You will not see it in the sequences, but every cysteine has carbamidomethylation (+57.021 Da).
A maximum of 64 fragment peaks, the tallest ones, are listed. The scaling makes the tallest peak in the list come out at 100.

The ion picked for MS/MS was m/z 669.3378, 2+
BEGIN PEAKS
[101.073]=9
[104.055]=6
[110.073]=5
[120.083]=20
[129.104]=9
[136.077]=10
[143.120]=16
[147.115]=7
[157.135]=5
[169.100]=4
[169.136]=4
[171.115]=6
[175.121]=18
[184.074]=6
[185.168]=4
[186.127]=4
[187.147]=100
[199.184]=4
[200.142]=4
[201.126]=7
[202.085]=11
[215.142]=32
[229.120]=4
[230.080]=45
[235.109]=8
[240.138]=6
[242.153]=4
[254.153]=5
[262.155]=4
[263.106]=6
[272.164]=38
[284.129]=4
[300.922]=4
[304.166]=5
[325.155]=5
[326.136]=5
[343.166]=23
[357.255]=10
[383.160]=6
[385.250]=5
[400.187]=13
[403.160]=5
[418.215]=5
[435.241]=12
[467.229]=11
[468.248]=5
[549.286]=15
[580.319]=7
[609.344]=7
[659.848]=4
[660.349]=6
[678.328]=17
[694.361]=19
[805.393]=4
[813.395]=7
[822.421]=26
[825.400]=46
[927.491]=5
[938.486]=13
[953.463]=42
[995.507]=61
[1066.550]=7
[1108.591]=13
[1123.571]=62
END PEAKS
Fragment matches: 120.083 [immonium F], 136.077 [immonium Y], 175.121 [y1], 202.085 [a2], 230.080 [b2], 325.155 [b3-18], 326.136 [b3-17], 343.166 [b3], 383.160 [b4-17], 400.187 [b4], 418.215 [y3-17], 435.241 [y3], 549.286 [y4], 660.349 [b6], 678.328 [y5], 825.400 [y6], 938.486 [y7], 995.507 [y8], 1108.591 [y9]
Candidates, best first: {"NDLGLFENPYR": "99%"}
Calculated mass: 1336.6412 Da
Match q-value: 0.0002
Neutral mass: 1336.661 Da
Probably mixed in: TLGLMQNLYER (2+), giving 215.142 [b2], 272.164 [b3], 304.166 [y2], 385.250 [b4], 467.229 [y3], 580.319 [y4], 694.361 [y5], 822.421 [y6], 953.463 [y7], 1066.550 [y8], 1123.571 [y9]

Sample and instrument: Digestion enzyme: trypsin. Peptides were fragmented with HCD and the spectra were recorded on Q Exactive HF-X.